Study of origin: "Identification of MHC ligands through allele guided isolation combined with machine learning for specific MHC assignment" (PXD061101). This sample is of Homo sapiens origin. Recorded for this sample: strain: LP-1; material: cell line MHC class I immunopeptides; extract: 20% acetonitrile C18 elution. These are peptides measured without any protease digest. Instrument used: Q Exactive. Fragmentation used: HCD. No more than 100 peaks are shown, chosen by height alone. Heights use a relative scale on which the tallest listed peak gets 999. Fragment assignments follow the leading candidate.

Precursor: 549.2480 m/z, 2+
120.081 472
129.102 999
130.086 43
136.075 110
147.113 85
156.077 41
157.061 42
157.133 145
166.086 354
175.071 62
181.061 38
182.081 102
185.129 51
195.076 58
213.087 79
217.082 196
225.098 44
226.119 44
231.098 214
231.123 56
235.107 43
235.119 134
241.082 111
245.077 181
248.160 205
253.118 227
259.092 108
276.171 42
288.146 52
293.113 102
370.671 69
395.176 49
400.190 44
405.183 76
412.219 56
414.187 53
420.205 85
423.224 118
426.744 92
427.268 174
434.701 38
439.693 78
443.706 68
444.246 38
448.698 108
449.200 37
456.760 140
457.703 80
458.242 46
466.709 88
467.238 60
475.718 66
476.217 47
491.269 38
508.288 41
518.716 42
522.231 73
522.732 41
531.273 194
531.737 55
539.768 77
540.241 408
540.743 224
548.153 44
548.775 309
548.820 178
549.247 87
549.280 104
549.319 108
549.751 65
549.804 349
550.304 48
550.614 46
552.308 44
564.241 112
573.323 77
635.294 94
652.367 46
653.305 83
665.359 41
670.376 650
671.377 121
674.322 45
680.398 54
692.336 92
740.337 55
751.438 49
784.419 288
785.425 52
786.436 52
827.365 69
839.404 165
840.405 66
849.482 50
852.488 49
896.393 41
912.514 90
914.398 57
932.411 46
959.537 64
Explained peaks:
mz,ion
120.081,imm. F
540.241,precursor-H2O++
166.086,y1
253.118,y2
540.743,precursor-H2O++ M+1
231.098,a2
839.404,y7
564.241,y5
241.082,b2-H2O
259.092,b2
692.336,y6
466.709,b8++
549.247,precursor++
420.205,y7++
653.305,b5-H2O
457.703,b8-H2O++
827.365,b7-H2O
370.671,b6-H2O++
475.718,y8-H2O++
840.405,y7 M+1
549.751,precursor++ M+1
914.398,b8-H2O
740.337,b6-H2O
414.187,b7-H2O++
476.217,y8-H2O++ M+1
932.411,b8
674.322,y6-H2O
235.107,y2-H2O
Best match: EEFKHSSSF [99%]
Calculated mass: 1096.4825 Da
Precursor mass error: -1.0 ppm
Protein: Otogelin-like protein (OTOGL, Q3ZCN5)
Position in protein: 1349-1357
Species: Homo sapiens
Stretches of unproven order: H5-S7